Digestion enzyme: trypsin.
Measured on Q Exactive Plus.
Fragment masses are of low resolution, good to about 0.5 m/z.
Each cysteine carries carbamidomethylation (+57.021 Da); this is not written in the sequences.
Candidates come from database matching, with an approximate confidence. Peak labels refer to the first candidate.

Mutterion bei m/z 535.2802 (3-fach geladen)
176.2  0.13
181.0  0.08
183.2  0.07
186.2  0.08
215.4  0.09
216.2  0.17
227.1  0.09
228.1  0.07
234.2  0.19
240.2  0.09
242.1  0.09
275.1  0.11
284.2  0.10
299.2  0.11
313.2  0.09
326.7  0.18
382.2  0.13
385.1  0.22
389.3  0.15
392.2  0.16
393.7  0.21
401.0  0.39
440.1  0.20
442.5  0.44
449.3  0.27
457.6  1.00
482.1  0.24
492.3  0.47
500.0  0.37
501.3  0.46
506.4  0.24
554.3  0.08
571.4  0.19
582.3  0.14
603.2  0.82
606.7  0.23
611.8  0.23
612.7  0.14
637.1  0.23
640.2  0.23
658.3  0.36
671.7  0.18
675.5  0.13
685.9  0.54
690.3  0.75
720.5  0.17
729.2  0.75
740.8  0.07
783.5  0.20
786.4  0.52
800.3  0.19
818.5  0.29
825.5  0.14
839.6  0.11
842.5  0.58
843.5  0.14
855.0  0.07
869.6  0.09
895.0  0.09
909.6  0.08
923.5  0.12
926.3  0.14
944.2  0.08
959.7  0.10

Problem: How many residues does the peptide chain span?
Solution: 15 residues in total.

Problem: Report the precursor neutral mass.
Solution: 1602.819 Da, calculated as (m/z − 1.00728) × 3.

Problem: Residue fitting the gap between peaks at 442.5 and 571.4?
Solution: They sit 128.9 apart, and that matches glutamate (E) (residue mass 129.0).

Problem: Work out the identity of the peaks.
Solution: 234.2 = y2 +SK | 603.2 = y6 | 690.3 = y7 +S | 818.5 = y8 +Q | 242.1 = b2 +KL | 313.2 = b3 +A | 442.5 = b4 +E | 571.4 = b5 +E | 658.3 = b6 +S | 786.4 = b7 +Q | 393.7 = b7²⁺ | 457.6 = b8²⁺ +Q | 501.3 = b9²⁺ +S | 685.9 = b13²⁺ | 729.2 = b14²⁺ +S | 216.2 = y2-H2O | 554.3 = b5-NH3 | 492.3 = b9-H2O²⁺

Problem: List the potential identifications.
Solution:
1. KLAEESQQSAGQISK | 0.99

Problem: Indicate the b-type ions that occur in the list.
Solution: b2, b3, b4, b5, b6, b7, b8, b9, b13 and b14.

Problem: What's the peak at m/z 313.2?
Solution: m/z 313.2 = b3; the first 3 residues (KLA), charge 1+.

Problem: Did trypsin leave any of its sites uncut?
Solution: 1 found, after K1.